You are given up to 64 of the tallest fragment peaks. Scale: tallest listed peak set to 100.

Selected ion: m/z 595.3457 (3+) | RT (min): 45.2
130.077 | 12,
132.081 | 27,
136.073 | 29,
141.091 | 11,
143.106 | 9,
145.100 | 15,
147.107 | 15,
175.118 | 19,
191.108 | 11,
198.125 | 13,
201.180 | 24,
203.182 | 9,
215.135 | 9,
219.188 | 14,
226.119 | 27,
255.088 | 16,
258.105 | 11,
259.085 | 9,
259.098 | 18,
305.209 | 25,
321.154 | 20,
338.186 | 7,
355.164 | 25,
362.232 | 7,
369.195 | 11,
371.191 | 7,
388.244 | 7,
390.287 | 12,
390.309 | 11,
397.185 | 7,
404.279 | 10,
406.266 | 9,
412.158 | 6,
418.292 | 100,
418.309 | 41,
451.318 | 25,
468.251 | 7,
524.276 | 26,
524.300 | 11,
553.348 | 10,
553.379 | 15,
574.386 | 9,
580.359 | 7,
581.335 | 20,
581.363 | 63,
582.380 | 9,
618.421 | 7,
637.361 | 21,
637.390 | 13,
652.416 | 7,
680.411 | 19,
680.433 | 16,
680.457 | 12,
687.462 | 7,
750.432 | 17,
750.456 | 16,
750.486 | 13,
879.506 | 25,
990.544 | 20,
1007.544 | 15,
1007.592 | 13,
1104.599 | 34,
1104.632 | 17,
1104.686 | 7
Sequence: (itraq8)-LYVPQELISVYR (very strong)
Modifications: an iTRAQ 8-plex tag on the N-terminus | Chemical formula: C77[13C]7H134N19[15N]O22 | Calculated monoisotopic mass: 1783.0187 Da | Bond coverage: 10 of 11 | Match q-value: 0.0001 | Measured neutral mass: 1783.015 Da | Order taken from the database: S9-V10
Peak identities:
y1 175.12
y2 338.19
y4 524.28
y5 637.36
y6 750.46
y7 879.51
y8 1007.54
y9 1104.60
b1 418.29
b2 581.36
b3 680.43
y2-NH3 321.15
y8-NH3 990.54
a1 390.31
int. QEL 371.19
Y immonium 136.07
intact tag 305.21

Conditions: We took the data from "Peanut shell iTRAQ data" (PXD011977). Sample from Arachis hypogaea. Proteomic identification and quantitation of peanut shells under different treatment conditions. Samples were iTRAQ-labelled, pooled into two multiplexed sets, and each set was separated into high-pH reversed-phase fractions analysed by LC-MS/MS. Conditions of this sample: run type: fraction series; material: shell; extract: high-pH reversed-phase peptide fraction; itraq channels: mixed treatment conditions. For digestion, trypsin was used. Data were collected on TripleTOF 5600.